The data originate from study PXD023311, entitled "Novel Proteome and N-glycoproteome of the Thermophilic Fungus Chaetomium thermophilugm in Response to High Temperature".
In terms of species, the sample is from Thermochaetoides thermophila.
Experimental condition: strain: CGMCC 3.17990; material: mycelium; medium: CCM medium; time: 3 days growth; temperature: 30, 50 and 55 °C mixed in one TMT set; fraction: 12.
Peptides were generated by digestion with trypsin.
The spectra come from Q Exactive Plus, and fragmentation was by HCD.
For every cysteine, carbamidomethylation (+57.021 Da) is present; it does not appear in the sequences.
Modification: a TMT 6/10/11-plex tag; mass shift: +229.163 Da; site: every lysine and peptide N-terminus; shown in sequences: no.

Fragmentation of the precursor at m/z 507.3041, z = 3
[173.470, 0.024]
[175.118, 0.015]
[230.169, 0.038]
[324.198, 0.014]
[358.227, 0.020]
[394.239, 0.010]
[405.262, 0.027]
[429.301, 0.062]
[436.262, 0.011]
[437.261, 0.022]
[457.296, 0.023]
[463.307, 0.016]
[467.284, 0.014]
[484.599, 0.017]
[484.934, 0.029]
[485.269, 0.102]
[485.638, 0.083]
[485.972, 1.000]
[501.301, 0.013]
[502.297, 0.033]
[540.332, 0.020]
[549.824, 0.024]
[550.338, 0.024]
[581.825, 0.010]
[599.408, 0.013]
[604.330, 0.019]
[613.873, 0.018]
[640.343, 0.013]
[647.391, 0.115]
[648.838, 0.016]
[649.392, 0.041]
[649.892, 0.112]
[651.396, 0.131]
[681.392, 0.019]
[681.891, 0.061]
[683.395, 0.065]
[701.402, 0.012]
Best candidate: QVM(+15.99)IRPSSK 90%
Modified residues: oxidation on M3; Elemental formula: C60[13C]8H120N16[15N]2O18S; Share of listed intensity explained: 61%; Protein match: 40S ribosomal protein S22-like protein (CTHT_0070090, G0SHI0); Species: Chaetomium thermophilum
Peak annotations:
cleaved tag: 230.17
y4++: 324.20
b1: 358.23
a2: 429.30
b5++: 437.26
b2: 457.30
y2: 463.31
prec-CH4SO+++: 485.97
prec-H2O+++: 501.30
b3-CH4SO: 540.33
y3: 550.34
b3: 604.33
y4: 647.39